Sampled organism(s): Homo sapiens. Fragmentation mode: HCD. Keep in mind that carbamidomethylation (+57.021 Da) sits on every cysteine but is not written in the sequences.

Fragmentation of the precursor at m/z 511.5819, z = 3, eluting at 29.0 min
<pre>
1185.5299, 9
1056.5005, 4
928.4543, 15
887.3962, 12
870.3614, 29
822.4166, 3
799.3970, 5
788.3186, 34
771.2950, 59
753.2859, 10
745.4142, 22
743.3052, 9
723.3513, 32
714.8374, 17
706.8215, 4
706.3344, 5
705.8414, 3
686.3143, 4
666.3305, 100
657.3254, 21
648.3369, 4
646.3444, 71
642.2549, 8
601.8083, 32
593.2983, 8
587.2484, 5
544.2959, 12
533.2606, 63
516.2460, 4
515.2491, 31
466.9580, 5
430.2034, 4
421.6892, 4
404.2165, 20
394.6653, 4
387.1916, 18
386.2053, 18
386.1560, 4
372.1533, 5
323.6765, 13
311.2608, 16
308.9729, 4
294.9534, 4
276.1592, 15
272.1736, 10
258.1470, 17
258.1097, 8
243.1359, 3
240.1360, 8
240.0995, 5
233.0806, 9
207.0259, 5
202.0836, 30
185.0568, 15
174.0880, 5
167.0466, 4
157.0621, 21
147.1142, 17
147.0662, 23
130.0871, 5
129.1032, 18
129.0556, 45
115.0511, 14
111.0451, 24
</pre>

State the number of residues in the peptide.
13 residues in total.

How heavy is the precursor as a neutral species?
1531.724 Da, from (m/z − 1.00728) × 3.

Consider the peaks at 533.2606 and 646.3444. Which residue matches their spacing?
Gap 113.0838: leucine or isoleucine (L/I), residue mass 113.0841.

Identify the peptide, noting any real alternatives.
SNEDRGEVLEQEK
Confidence: high

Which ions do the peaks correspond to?
129.10 = y(1)-H2O, 130.09 = y(1)-NH3, 147.11 = y(1), 174.09 = a(2), 185.06 = b(2)-NH3, 202.08 = b(2), 240.10 = int(EQ-H2O), 243.14 = int(LE), 258.11 = int(EQ), 258.15 = y(2)-H2O, 276.16 = y(2), 323.68 = y(5) 2+, 386.16 = b(7)-NH3 2+, 386.21 = y(3)-H2O, 387.19 = y(3)-NH3, 394.67 = b(7) 2+, 404.22 = y(3), 515.25 = y(4)-H2O, 533.26 = y(4), 544.30 = y(9) 2+, 593.30 = y(10)-NH3 2+, 601.81 = y(10) 2+, 642.25 = b(6)-NH3, 646.34 = y(5), 657.33 = y(11)-H2O 2+, 666.33 = y(11) 2+, 714.84 = y(12)-NH3 2+, 723.35 = y(12) 2+, 745.41 = y(6), 771.30 = b(7)-NH3, 788.32 = b(7), 870.36 = b(8)-NH3, 887.40 = b(8)

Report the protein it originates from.
Polycomb group RING finger protein 2 (PCGF2, P35227), residues 110 to 122.

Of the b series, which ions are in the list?
b2, b7 and b8.

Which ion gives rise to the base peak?
Peak m/z 666.3305 -> y(11) 2+: the last 11 residues (EDRGEVLEQEK), charge 2+.